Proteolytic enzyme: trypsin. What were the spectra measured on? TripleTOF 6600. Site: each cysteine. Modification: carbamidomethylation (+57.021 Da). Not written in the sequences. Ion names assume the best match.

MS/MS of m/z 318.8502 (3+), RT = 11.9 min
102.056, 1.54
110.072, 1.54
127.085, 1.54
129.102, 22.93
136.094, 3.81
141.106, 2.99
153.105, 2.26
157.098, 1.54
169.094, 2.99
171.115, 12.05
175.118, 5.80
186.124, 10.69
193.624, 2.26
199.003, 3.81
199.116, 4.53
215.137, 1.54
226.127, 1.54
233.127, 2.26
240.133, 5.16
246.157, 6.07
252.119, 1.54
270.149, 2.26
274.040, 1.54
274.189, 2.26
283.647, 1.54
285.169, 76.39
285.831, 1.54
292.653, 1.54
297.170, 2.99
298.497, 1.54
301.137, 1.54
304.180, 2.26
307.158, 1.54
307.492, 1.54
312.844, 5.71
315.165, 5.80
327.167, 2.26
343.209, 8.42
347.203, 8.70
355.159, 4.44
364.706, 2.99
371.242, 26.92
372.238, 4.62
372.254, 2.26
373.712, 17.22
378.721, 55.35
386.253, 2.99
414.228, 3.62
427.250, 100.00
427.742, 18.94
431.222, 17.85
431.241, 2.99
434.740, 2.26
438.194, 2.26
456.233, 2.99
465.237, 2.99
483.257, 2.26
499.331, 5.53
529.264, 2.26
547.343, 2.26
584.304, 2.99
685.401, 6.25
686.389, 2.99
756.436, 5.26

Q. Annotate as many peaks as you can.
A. y1 +R at 175.12, y2 +V at 274.19, y3 +P at 371.24, y3++ at 186.12, y4 +K at 499.33, y6 +GE at 685.40, y6++ at 343.21, y7 +A at 756.44, y7++ at 378.72, y8++ +P at 427.25, y8+++ at 285.17, b3 +TPA at 270.15, b4 +G at 327.17, b6 +EK at 584.30, b6++ at 292.65, b5-H2O at 438.19, b6-H2O++ at 283.65, a2 at 171.12, parent-H2O+++ at 312.84, PA internal at 169.09, GEK internal at 315.17, PAGE internal at 355.16, PAGEK internal at 483.26, E immonium at 102.06

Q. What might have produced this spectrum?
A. TPAGEKPVR, almost certain